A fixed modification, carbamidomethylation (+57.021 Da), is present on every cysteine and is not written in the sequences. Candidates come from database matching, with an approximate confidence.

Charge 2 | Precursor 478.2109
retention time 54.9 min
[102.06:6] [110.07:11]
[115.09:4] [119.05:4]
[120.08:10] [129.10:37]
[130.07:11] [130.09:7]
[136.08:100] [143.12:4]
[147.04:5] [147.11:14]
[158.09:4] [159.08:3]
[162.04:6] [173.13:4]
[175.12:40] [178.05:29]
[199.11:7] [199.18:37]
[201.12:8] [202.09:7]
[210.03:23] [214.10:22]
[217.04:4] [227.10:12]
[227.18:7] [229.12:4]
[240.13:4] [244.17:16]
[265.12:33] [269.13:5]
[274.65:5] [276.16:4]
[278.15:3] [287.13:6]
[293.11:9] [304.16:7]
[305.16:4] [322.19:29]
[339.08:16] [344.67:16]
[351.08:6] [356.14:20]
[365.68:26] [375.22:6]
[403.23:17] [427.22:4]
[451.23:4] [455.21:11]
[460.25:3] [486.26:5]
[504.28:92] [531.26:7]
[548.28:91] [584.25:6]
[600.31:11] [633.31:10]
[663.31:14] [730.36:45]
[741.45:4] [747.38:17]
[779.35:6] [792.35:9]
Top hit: YEDPEFR, near certain
Calculated mass: 954.4083 Da; Share of listed intensity explained: 36%; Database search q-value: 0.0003; Protein match: Phytanoyl-CoA dioxygenase (DPMN_145385, A0A9D4F5X2); Residues: 15-21; Order not shown by the fragments: none
Interpreted peaks:
m/z 136.08: immonium Y
m/z 548.28: y4
m/z 175.12: y1
m/z 265.12: a2
m/z 322.19: y2
m/z 663.31: y5
m/z 120.08: immonium F
m/z 792.35: y6
m/z 293.11: b2
m/z 531.26: y4-NH3
m/z 102.06: immonium E
m/z 274.65: y4²⁺
m/z 451.23: y3
m/z 158.09: y1-NH3
m/z 305.16: y2-NH3

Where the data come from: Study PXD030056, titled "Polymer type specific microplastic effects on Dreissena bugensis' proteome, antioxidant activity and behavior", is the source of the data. Source organism: Dreissena rostriformis bugensis. The enzyme used for digestion was trypsin. MS/MS acquired on Q Exactive HF-X.